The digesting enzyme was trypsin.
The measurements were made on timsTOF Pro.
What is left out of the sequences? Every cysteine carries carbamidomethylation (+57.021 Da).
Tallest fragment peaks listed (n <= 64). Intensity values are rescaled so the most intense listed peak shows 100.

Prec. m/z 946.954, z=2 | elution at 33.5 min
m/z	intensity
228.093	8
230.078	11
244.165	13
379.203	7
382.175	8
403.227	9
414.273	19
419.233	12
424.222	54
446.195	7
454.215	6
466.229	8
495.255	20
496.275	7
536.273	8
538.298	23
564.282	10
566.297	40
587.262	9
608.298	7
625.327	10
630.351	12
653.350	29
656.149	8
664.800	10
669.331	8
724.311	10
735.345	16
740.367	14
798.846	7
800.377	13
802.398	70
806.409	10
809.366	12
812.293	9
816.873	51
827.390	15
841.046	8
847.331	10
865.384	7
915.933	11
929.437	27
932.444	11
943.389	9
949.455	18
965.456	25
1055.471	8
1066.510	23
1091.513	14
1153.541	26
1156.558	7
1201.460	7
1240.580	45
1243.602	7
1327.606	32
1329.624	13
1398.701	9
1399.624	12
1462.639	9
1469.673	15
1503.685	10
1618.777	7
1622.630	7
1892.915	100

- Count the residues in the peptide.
  Residue count: 18.

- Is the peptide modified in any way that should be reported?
  None.

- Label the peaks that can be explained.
  m/z 244.165: y2 +PK
m/z 414.273: y4 +GL
m/z 630.351: y6 +SE
m/z 802.398: y8 +GD
m/z 965.456: y9 +Y
m/z 1066.510: y10 +T
m/z 1153.541: y11 +S
m/z 1240.580: y12 +S
m/z 1327.606: y13 +S
m/z 1469.673: y15 +AA
m/z 735.345: y15(2+)
m/z 816.873: y16(2+) +Y
m/z 424.222: b3 +FIY
m/z 495.255: b4 +A
m/z 566.297: b5 +A
m/z 740.367: b7 +SS
m/z 827.390: b8 +S
m/z 1091.513: b10 +TY
m/z 419.233: internal-IYAA

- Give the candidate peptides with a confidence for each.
  FIYAASSSTYGDSEGLPK (prob. 0.99)

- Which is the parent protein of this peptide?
  LPS biosynthesis protein WbpP (BKM63_03135, A0A1J7CPV1), residues 121 to 138.

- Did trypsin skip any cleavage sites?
  No, none.